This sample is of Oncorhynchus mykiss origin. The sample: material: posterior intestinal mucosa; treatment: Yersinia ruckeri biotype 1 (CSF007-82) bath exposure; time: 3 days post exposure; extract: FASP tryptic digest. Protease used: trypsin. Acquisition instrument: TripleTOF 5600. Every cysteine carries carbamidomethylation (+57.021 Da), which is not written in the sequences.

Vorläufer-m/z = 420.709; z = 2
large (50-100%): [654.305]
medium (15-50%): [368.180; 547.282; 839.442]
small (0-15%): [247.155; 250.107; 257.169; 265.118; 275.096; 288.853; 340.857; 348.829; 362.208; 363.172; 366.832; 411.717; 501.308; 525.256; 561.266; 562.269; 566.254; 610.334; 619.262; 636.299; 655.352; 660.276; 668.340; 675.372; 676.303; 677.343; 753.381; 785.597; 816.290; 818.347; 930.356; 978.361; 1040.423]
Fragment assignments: y(3) at 362.208 | y(4) at 525.256 | b(5) at 566.254 | y(5)-H2O at 636.299 | y(5) at 654.305 | b(6)-H2O at 676.303 | y(6) at 753.381
Potential peptides:
#1 SVEYSQK [0.98]
Modified residues: none; Elemental formula: C36H57N9O14; Explained intensity: 38%; Cleavages seen: 5 of 6; Observed mass: 839.403 Da